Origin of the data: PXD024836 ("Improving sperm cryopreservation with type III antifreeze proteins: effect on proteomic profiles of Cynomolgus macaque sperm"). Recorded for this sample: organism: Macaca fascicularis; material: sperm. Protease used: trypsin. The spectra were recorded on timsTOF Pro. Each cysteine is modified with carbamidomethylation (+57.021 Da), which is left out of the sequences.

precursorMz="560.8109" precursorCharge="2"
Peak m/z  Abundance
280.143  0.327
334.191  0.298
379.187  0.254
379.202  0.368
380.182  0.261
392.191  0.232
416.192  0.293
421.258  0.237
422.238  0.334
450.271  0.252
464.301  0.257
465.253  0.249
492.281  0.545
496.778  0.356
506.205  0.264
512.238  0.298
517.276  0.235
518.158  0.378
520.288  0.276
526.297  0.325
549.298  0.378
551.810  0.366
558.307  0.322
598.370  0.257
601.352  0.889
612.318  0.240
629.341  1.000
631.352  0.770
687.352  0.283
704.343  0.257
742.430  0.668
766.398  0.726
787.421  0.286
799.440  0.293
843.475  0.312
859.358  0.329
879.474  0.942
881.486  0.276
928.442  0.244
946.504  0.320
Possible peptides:
1. AGLLHHLTMK [high]
Modified residues: none; Formula: C50H85N15O12S; Calculated mass: 1119.6223 Da; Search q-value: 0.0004; Termini: one end was not made by the enzyme; Residues whose order the peaks leave open: A1-G2, M9-K10
Marked peaks: b6 (629.341), y7 (879.474), a6 (601.352), y6 (766.398), b7 (742.430), y4 (492.281), y3 (379.202), precursor-H2O++ (551.810), y8++ (496.778), b8++ (422.238), b8 (843.475), y5-NH3 (612.318)